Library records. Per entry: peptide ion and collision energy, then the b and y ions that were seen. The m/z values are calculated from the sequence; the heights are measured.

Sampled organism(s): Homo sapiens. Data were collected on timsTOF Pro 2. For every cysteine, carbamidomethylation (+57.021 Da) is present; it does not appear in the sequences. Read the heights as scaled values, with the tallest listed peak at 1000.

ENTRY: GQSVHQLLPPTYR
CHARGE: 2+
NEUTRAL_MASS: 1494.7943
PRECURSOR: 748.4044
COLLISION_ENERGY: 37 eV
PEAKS
509.247: 571 [b5]
536.283: 541 [y4]
633.336: 1000 [y5]
637.305: 661 [b6]
746.420: 906 [y6]
750.389: 481 [b7]
859.504: 309 [y7]
863.473: 566 [b8]
987.562: 528 [y8]
1124.621: 438 [y9]
1310.722: 468 [y11]
1321.690: 301 [b12]

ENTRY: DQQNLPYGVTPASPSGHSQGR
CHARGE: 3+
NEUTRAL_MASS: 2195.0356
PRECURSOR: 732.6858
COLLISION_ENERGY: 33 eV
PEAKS
244.093: 335 [b2]
360.199: 335 [y3]
372.151: 335 [b3]
413.202: 460 [y8^2+]
447.231: 417 [y4]
456.718: 488 [y9^2+]
486.194: 132 [b4]
540.763: 430 [y11^2+]
591.286: 1000 [y12^2+]
599.278: 915 [b5]
669.331: 413 [y14^2+]
696.331: 407 [b6]
750.863: 312 [y15^2+]
799.390: 665 [y16^2+]
825.396: 115 [y8]
855.932: 258 [y17^2+]
859.394: 295 [b7]
875.413: 290 [b17^2+]
912.428: 262 [y9]
912.953: 258 [y18^2+]
916.416: 255 [b8]
976.982: 365 [y19^2+]
983.465: 182 [y10]
1041.012: 78 [y20^2+]
1080.518: 290 [y11]
1280.634: 200 [y13]
1371.654: 288 [b13]

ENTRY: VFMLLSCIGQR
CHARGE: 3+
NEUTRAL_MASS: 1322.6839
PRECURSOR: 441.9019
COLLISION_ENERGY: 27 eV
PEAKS
360.199: 453 [y3]
473.283: 1000 [y4]
491.269: 337 [b4]
633.314: 597 [y5]
720.346: 696 [y6]
946.514: 304 [y8]